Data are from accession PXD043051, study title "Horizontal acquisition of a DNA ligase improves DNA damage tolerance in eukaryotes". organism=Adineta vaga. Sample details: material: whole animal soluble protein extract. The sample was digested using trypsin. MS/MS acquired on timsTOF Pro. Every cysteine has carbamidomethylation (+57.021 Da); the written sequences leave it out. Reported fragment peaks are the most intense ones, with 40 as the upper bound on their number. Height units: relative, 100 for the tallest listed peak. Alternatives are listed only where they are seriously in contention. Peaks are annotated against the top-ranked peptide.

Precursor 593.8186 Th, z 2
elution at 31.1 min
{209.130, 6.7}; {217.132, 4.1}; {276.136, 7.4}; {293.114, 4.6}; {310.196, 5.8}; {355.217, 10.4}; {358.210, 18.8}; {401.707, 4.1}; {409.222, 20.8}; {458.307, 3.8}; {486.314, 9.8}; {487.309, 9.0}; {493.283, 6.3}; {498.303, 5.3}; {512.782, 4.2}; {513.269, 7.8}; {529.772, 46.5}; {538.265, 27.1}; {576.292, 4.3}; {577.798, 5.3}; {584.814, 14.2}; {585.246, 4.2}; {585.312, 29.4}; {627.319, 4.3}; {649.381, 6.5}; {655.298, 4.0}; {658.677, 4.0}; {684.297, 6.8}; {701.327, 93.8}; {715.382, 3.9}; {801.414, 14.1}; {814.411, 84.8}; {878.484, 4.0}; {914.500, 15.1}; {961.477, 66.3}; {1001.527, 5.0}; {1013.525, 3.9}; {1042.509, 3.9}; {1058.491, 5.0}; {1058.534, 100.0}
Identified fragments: b2-NH3 (209.130); int. YE (293.114); b3-H2O (355.217); y3 (409.222); b4 (486.314); y8(2+) (529.772); y4 (538.265); parent-H2O(2+) (584.814); parent-NH3(2+) (585.312); b5 (649.381); y5-NH3 (684.297); y5 (701.327); y6 (814.411); y7 (961.477); y8 (1058.534)
Top candidate: KPFIYEYAR
Match probability: 99%
Other candidates: none
Formula: C58H83N13O14 | Bond coverage: 6 of 8 | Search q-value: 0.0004 | Precursor neutral mass: 1185.623 Da | Stretches of unproven order: Y7-R9